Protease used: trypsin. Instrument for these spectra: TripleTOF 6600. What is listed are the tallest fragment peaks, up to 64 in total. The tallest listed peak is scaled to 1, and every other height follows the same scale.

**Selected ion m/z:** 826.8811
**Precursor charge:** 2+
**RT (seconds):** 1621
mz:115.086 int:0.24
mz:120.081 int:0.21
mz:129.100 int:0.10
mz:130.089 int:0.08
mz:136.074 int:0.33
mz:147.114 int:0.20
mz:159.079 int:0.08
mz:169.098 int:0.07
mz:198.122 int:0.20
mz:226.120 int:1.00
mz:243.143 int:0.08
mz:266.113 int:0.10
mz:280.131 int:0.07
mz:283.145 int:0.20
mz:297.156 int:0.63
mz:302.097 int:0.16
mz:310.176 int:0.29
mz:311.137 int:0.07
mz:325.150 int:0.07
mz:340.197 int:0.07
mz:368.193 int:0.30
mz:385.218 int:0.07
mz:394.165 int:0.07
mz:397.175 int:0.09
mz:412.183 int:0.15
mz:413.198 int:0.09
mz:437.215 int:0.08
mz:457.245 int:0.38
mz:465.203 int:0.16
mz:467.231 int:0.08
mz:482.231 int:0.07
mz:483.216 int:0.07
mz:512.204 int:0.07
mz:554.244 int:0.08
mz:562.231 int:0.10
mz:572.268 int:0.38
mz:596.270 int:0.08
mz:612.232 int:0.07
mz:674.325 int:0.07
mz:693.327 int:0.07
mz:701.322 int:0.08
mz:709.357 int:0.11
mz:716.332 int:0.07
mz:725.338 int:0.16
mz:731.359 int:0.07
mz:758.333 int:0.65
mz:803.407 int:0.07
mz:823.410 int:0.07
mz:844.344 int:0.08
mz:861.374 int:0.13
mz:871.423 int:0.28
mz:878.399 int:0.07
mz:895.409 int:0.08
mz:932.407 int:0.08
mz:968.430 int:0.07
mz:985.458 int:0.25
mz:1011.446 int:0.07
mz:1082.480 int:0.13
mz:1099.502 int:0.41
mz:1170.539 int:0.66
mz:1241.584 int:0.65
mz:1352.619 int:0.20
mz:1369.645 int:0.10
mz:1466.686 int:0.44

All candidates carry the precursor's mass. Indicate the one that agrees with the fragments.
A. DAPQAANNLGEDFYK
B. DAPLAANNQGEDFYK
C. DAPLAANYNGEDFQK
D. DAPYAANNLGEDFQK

(A)

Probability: 99%
Fragment assignments: int PQ at 226.12 | y_10 at 1170.54 | y_6 at 758.33 | y_11 at 1241.58 | int APQ at 297.16 | y_13 at 1466.69 | y_9 at 1099.50 | y_4 at 572.27 | y_3 at 457.25 | immonium Y at 136.07 | int APQA at 368.19 | y_2 at 310.18 | y_7 at 871.42 | y_8 at 985.46 | immonium F at 120.08 | int PQ-CO at 198.12 | y_12-NH3 at 1352.62 | y_1 at 147.11 | int FY-CO at 283.15 | int GED at 302.10 | y_13-NH3++ at 725.34 | b_5-H2O at 465.20 | b_4 at 412.18 | y_9-NH3 at 1082.48 | b_3-H2O at 266.11 | y_12 at 1369.65 | a_2 at 159.08 | y_5 at 701.32 | b_9 at 895.41 | int AP at 169.10 | int FY at 311.14 | b_4-H2O at 394.17 | int PQAAN at 482.23 | b_5 at 483.22 | b_9-NH3 at 878.40 | y_8-NH3 at 968.43